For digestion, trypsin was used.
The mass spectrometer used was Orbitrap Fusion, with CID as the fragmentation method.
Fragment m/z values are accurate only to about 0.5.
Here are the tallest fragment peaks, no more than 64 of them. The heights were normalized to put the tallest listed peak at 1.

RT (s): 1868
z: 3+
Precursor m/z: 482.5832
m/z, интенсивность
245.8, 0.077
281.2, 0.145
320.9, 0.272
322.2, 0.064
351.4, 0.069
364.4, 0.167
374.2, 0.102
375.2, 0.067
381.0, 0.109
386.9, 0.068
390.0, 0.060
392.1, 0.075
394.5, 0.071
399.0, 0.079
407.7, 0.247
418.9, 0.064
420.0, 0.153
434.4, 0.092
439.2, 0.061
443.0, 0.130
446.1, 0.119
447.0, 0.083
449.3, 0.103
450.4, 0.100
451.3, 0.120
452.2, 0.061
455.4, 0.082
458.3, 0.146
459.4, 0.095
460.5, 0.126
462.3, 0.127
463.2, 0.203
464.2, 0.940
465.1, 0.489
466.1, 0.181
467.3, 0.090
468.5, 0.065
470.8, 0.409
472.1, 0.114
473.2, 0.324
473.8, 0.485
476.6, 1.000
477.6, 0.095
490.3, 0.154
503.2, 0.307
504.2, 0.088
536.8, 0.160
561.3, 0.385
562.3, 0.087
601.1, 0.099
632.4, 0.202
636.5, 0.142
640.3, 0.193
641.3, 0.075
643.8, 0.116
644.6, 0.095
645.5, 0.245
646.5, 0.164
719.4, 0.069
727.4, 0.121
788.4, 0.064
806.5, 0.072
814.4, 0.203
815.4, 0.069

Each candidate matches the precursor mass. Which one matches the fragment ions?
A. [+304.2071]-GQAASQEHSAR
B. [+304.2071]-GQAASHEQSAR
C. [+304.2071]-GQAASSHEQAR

C
For the b and y ions, the match counts are 12 for A, 12 for B and 19 for C.

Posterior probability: 99%
Annotation: 320.9 [y5^2+], 364.4 [y6^2+], 374.2 [y3], 407.7 [y7^2+], 462.3 [a2], 476.6 [precursor-H2O^3+], 490.3 [b2], 503.2 [y4], 504.2 [y4 isotope], 536.8 [b8^2+], 561.3 [b3], 562.3 [b3 isotope], 632.4 [b4], 636.5 [b10^2+], 640.3 [y5], 641.3 [y5 isotope], 719.4 [b5], 727.4 [y6], 788.4 [b6-H2O], 806.5 [b6], 814.4 [y7], 815.4 [y7 isotope]